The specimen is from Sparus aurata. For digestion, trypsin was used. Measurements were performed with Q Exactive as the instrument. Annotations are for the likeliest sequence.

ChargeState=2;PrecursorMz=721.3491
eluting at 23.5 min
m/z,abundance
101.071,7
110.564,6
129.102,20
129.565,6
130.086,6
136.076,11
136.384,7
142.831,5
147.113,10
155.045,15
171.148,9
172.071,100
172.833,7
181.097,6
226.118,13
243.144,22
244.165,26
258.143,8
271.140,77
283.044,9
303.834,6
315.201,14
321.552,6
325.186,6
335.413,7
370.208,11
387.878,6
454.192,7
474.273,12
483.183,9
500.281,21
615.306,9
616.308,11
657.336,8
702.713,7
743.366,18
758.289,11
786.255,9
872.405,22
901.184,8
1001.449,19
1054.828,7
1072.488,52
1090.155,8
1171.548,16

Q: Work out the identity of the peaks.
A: 147.11 -> y1 +K, 244.17 -> y2 +P, 315.20 -> y3 +A, 500.28 -> y5 +GQ, 615.31 -> y6 +D, 743.37 -> y7 +Q, 872.41 -> y8 +E, 1001.45 -> y9 +E, 1072.49 -> y10 +A, 1171.55 -> y11 +V, 172.07 -> b2 +GN, 271.14 -> b3 +V, 370.21 -> b4 +V, 129.10 -> y1-H2O, 130.09 -> y1-NH3, 155.05 -> b2-NH3, 243.14 -> a3, 101.07 -> Q immonium

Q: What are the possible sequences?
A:
* GNVVAEEQDGQAPK | 99%

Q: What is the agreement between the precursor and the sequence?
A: The calculated m/z is 721.3495, so the error is -0.6 ppm.

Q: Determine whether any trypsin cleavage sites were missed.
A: None present.

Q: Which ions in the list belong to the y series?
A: y1, y2, y3, y5, y6, y7, y8, y9, y10 and y11.